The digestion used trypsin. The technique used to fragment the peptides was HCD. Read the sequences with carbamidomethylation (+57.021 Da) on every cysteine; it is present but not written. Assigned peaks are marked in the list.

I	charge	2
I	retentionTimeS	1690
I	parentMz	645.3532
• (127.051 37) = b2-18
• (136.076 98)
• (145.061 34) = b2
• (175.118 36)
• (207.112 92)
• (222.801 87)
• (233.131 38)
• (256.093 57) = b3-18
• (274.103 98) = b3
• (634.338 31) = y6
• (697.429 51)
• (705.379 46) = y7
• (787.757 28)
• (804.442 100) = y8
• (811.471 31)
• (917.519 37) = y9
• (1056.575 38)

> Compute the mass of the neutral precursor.
Neutral mass = 2 × (m/z − 1.00728) = 1288.692 Da.

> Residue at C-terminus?
It is lysine (K).

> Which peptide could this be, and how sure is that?
GSEVLVAASTVEK, probability 99%

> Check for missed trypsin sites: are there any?
Count: 0.

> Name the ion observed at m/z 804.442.
For m/z 804.442, the assignment is y8: the last 8 residues (VAASTVEK), charge 1+.

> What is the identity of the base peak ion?
The peak at m/z 804.442 is assigned to y8, which represents the last 8 residues (VAASTVEK), charge 1+.

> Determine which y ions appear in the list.
y6, y7, y8 and y9.